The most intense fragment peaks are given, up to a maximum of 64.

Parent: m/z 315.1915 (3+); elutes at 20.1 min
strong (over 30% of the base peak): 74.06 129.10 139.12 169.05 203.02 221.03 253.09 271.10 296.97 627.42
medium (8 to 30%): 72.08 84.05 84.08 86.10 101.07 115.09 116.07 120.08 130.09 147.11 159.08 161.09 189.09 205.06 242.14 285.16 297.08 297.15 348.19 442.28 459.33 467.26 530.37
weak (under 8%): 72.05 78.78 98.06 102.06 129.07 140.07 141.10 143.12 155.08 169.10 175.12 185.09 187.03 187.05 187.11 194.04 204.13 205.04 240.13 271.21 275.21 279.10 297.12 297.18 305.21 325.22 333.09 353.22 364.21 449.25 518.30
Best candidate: STGAPAAIKK
Chance of being right: 0.99
Competing matches: none close
Chemical formula: C41H74N12O13
Mass error: +3.0 ppm
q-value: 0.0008
Protein: Macrophage-capping protein (CAPG, P40121)
Position in protein: 129-138
Observed mass: 942.553 Da
Ions assigned:
* 74.06 = y1++
* 84.08 = K-NH3 immonium
* 86.10 = L/I immonium
* 129.10 = y1-H2O
* 130.09 = y1-NH3
* 147.11 = y1
* 161.09 = a2
* 189.09 = b2
* 240.13 = internal APA
* 275.21 = y2
* 353.22 = internal PAAI
* 459.33 = y4
* 530.37 = y5
* 627.42 = y6

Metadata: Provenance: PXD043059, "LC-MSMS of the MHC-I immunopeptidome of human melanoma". Biological source: Homo sapiens. Sample details: extract: MHC class I immunoprecipitated peptides. A protease was not used on the sample before the peptides were measured. Acquisition was done on orbitrap.